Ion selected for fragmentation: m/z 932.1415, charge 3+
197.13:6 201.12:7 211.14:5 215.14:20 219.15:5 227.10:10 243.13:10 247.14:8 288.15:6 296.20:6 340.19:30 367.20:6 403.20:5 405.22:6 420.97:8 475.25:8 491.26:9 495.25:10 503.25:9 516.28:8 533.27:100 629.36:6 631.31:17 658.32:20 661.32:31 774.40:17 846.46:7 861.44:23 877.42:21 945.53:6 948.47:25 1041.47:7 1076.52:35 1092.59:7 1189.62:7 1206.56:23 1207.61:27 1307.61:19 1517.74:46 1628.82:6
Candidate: VFSSILPELYQPLTEESSLQPSSSR
How sure: 90%
Molecular formula: C124H196N30O43
Calculated monoisotopic mass: 2793.4073 Da
Precursor error: -1.6 ppm
Matched intensity: 69%
Protein: Oxidant-induced cell-cycle arrest protein 5 (OCA5, P38738)
Taxon: Saccharomyces cerevisiae
Measured neutral mass: 2793.403 Da
Order taken from the database: V1-F2, S3-Q11, P12-L13, P21-R25
Fragment assignments: 197.13 -> internal LT-H2O; 201.12 -> internal SI; 211.14 -> internal LP; 215.14 -> internal LT; 219.15 -> a2; 227.10 -> internal PE; 243.13 -> internal EL; 247.14 -> b2; 288.15 -> internal SSI; 340.19 -> internal LPE; 403.20 -> b4-H2O; 503.25 -> internal PELY; 516.28 -> b5-H2O; 533.27 -> y5; 629.36 -> b6-H2O; 631.31 -> internal PELYQ; 661.32 -> y6; 774.40 -> y7; 861.44 -> y8; 948.47 -> y9; 1206.56 -> y11; 1307.61 -> y12; 1517.74 -> y14

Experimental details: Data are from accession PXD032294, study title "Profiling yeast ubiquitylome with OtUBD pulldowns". The biological source of the sample is Saccharomyces cerevisiae. Sample conditions: material: whole cell lysate, affinity pulldown eluate; medium: YPD; time: mid-exponential phase. The peptides come from proteins digested with trypsin. The data come from Q Exactive.